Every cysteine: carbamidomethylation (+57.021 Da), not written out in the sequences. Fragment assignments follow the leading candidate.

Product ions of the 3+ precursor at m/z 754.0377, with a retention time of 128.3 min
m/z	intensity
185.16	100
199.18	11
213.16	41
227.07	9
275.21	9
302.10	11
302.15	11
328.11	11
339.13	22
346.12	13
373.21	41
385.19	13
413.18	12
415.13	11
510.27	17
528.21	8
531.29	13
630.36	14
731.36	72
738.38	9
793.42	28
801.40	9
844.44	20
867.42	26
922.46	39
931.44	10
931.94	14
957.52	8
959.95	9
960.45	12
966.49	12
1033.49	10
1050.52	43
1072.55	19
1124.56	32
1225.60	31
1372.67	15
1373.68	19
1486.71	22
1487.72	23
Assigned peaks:
185.16,a2
213.16,b2
302.15,internal-GPF
373.21,y3
510.27,y4
738.38,y6
867.42,y7
931.44,y16++
931.94,y16++ isotope
959.95,y17++
960.45,y17++ isotope
966.49,y8
1124.56,y10
1225.60,y11
1372.67,y12
1373.68,y12 isotope
1486.71,y13
1487.72,y13 isotope
First choice: VIEGPFMNFTGTVEEVHPEK
Est. probability: 99%
Modified residues: none
Calculated monoisotopic mass: 2259.0882 Da
Mass error: +1.4 ppm
Backbone bonds with an ion: 12 of 19
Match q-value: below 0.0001
Protein's organism: Aquifex aeolicus
Precursor neutral mass: 2259.091 Da

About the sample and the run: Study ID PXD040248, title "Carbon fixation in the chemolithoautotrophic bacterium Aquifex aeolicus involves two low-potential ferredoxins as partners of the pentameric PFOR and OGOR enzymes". Species of origin: Aquifex aeolicus. Cells lysed, total soluble and membrane proteins solubilised in 5% SDS, trypsin digested on S-Trap micro columns; nano-LC C18 (EASY-spray) on Q Exactive Plus, top-10 data-dependent acquisition, Proteome Discoverer/Sequest search. Conditions of this sample: strain: VF5; material: cells; medium: SME mineral medium with thiosulfate under H2/CO2; time: late exponential phase; extract: total protein extract (5% SDS), S-Trap digestion. Enzymatic digestion was performed using trypsin. Fragmentation used: HCD.